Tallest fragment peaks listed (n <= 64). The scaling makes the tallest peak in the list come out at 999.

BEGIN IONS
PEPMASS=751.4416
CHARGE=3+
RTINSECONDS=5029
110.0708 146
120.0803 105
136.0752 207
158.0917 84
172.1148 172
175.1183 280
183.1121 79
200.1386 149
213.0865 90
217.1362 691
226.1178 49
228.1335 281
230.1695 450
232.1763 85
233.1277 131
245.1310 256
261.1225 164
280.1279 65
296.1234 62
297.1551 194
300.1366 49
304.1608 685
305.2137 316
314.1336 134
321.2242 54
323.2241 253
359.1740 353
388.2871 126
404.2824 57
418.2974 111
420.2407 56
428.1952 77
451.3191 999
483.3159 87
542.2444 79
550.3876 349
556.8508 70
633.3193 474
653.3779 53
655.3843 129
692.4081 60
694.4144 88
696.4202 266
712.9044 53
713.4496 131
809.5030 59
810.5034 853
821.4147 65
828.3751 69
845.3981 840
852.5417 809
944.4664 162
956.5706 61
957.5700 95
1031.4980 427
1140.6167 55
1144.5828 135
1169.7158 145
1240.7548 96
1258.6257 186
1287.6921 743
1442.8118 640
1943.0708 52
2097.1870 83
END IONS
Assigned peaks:
y1	451.32
y2	550.39
y3	713.45
y4	810.50
y8	1140.62
y9	1287.69
b2	852.54
b3^2	483.32
b4^2	556.85
b5	1169.72
b6	1240.75
b8	1442.81
y3-NH3	696.42
b7-H2O^2	655.38
b8-H2O^2	712.90
imm F	120.08
imm Y	136.08
cleaved tag	305.21
Possible identities:
#1 [+304.2071]-K[+304.2071]DIFGASDPYVK[+304.2071] | 0.98
Modifications: a TMTpro tag on the N-terminus, a TMTpro tag on K1 and a TMTpro tag on K12
Calculated monoisotopic mass: 2251.3034 Da
Precursor error: -0.2 ppm
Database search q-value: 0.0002
Measured neutral mass: 2251.303 Da

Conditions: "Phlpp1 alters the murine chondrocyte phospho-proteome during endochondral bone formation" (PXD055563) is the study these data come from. The sample derives from Mus musculus. Experimental condition: material: chondrocytes; extract: total protein (unenriched); fraction: 03. The digest was prepared with trypsin. Data were collected on Orbitrap Fusion Lumos.